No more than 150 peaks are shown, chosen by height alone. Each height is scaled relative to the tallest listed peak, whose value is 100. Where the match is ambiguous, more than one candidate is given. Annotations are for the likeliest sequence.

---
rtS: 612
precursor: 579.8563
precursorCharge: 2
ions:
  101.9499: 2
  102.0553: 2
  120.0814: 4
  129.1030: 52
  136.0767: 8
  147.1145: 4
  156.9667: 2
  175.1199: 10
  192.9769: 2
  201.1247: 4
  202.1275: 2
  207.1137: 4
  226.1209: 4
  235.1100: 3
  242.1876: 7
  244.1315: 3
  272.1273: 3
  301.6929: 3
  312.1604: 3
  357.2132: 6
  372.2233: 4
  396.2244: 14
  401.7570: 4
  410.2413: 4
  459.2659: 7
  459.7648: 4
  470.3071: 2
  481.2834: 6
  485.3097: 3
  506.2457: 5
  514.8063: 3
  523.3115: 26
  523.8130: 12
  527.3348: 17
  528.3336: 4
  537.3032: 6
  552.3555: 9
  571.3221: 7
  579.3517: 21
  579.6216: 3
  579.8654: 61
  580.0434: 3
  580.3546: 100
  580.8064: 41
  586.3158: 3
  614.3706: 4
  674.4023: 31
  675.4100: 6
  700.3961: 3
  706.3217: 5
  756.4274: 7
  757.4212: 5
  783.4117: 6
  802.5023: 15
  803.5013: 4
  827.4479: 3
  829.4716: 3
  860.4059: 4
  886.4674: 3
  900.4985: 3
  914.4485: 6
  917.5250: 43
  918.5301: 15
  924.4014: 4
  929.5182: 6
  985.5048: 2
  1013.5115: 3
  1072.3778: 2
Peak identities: 120.0814: immonium F, 175.1199: y1, 242.1876: b2, 244.1315: internal-KD, 357.2132: b3, 372.2233: internal-KDK, 401.7570: y7^2, 459.2659: y8^2, 459.7648: y8^2 M+1, 470.3071: y4, 485.3097: b4, 514.8063: y9-NH3^2, 523.3115: y9^2, 523.8130: y9^2 M+1, 527.3348: y5, 528.3336: y5 M+1, 614.3706: b5-H2O, 674.4023: y6, 675.4100: y6 M+1, 802.5023: y7, 803.5013: y7 M+1, 900.4985: y8-NH3, 917.5250: y8, 918.5301: y8 M+1
Candidates, best first:
- IKDKFGPVVR (prob. 99%)
PTMs: none | Elemental formula: C54H91N15O13 | Theoretical neutral mass: 1157.6921 Da | Precursor error: +5.1 ppm | Matched intensity: 35% | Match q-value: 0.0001 | From protein: Molybdopterin molybdenumtransferase (DEACI_2566, A0A8S0Y3B0) | Protein positions: 188-197 | Organism: Acididesulfobacillus acetoxydans | Observed mass: 1157.698 Da | Order not fixed by the main ion series: P7-V9

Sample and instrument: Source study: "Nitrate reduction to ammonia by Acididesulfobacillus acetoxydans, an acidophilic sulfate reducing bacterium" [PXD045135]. Biological source: Acididesulfobacillus acetoxydans. Sample details: strain: DSM 29876; material: cells; medium: anoxic basal medium with glycerol and yeast extract; time: mid-exponential phase; treatment: sulfate as electron acceptor (20 mM sulfate). Enzyme: trypsin. Mass spectrometer Orbitrap Exploris 480, fragmentation HCD.